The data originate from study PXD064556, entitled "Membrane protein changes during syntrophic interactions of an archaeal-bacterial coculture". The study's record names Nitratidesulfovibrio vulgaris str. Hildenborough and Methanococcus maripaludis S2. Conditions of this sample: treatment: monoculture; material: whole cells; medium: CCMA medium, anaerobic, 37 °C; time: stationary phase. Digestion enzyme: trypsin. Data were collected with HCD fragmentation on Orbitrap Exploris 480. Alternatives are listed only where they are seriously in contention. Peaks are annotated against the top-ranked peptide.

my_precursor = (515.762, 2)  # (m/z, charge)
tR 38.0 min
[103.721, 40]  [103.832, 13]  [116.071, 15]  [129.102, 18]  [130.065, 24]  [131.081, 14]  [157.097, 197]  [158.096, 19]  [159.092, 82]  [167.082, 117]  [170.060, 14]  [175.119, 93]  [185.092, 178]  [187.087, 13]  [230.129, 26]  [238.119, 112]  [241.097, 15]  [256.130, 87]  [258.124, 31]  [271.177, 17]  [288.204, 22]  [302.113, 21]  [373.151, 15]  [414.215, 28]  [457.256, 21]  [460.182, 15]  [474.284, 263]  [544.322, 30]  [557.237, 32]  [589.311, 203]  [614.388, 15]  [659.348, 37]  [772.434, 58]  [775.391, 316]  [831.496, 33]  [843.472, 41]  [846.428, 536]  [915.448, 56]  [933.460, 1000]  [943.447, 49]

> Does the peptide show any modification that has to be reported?
No, none.

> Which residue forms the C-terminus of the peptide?
R, that is, arginine.

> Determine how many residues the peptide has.
8 amino acid residues.

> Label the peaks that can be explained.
{"y1": 175.119, "y2": 288.204, "y3": 474.284, "y4": 589.311, "y5": 775.391, "y6": 846.428, "y7": 933.460, "b2": 185.092, "b3": 256.130, "b5": 557.237, "y2-NH3": 271.177, "y3-NH3": 457.256, "y7-H2O": 915.448, "b2-H2O": 167.082, "b3-H2O": 238.119, "a2": 157.097, "int AW-CO": 230.129, "int AW": 258.124, "int WD": 302.113, "int AWD": 373.151, "int SAWD": 460.182, "immonium W": 159.092}

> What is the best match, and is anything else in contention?
PSAWDWLR (firm, 99%)

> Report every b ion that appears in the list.
b2, b3 and b5.